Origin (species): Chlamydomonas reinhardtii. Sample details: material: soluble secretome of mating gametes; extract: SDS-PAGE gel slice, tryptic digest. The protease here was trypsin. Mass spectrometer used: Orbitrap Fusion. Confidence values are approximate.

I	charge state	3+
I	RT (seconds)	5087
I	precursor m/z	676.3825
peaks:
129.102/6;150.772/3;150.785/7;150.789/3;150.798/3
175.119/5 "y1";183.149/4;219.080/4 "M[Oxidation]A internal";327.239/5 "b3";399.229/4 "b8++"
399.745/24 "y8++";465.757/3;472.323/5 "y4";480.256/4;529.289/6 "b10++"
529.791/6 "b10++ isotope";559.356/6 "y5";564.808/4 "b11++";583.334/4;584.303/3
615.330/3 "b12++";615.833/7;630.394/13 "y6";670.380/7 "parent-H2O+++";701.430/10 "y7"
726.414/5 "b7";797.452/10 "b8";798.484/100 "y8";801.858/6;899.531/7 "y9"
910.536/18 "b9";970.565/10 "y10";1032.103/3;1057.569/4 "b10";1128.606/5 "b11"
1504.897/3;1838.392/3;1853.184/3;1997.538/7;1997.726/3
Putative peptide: KVVVGQDALM[Oxidation]ATPAASALIR 0.99
PTMs: oxidation on M10; Formula: C88H155N25O27S; Precursor mass error: +0.6 ppm; Source protein: phosphoglucomutase (alpha-D-glucose-1,6-bisphosphate-dependent) (CHLRE_06g278210v5, A8J8Z1); Order taken from the database: K1-V3, V4-D7, A17-I19